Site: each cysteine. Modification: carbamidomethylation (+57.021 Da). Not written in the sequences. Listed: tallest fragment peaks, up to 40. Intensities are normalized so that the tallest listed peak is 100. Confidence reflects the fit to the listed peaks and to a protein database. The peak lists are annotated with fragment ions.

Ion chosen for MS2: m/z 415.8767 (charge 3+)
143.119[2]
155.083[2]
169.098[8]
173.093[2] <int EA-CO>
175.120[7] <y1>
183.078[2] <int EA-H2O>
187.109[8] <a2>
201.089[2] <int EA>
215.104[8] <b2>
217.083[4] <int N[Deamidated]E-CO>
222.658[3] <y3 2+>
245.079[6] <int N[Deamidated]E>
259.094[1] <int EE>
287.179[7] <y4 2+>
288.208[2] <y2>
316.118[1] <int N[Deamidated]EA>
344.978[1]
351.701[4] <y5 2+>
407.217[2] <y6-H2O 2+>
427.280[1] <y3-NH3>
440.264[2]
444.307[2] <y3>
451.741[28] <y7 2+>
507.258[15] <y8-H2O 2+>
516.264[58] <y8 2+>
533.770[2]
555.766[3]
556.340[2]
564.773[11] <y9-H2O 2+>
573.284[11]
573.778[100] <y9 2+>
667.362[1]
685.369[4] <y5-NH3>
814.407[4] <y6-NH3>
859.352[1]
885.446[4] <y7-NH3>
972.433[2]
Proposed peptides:
1. VN[Deamidated]EAEEERLR [0.99]
Theoretical neutral mass: 1244.5997 Da
Mass error: +6.9 ppm
Bond coverage: 8 of 9
From protein: SH3 domain-binding protein 5-like (SH3BP5L, Q7L8J4)
Residues: 180-189
Observed mass: 1244.608 Da

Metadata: Organism(s): Homo sapiens. The peptides come from proteins digested with trypsin. Note that fragmentation was by HCD.